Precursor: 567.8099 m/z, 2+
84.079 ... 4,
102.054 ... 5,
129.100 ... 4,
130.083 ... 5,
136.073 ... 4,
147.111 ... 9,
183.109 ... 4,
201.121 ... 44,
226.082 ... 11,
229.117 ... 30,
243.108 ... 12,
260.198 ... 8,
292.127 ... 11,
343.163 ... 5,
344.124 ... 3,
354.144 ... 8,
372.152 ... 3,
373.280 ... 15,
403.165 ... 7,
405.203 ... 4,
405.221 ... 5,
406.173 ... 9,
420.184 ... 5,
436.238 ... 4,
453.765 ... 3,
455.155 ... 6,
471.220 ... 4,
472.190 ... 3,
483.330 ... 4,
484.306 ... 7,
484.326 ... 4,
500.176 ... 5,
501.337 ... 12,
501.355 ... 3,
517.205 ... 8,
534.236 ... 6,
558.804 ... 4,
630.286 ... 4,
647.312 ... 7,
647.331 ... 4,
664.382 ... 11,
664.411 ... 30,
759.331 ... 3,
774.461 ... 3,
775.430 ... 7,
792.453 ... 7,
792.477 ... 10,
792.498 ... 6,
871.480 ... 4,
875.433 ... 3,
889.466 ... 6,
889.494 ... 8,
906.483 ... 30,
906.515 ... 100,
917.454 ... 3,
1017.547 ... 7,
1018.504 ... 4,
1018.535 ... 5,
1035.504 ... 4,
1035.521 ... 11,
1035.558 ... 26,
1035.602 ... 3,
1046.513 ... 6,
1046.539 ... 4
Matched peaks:
- y1, 147.111
- y2, 260.198
- y3, 373.280
- y4, 501.337
- y5, 664.411
- y6, 792.453
- y7, 906.515
- y7++, 453.765
- y8, 1035.558
- b2, 229.117
- b3, 343.163
- b4, 471.220
- b7, 875.433
- y4-H2O, 483.330
- y4-NH3, 484.306
- y6-NH3, 775.430
- y7-NH3, 889.466
- y8-H2O, 1017.547
- y8-NH3, 1018.535
- a2, 201.121
- precursor-H2O++, 558.804
- NQ internal, 243.108
- ENQ-H2O internal, 354.144
- ENQ internal, 372.152
- NQY internal, 406.173
- NQYQ internal, 534.236
- immonium Y, 136.073
Top hit: VENQYQLLK - 0.99
Mods: none
Molecular formula: C51H83N13O16
Intensity explained: 63%
From protein: Inhibitor of nuclear factor kappa-B kinase-interacting protein (IKBIP, Q70UQ0)
Position in protein: 72-80
Residues the ladder does not order: none

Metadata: Organism of origin: Homo sapiens. Experimental condition: strain: TIG-120; material: dermal fibroblast cells. Proteolytic enzyme: trypsin. Measured on TripleTOF 5600.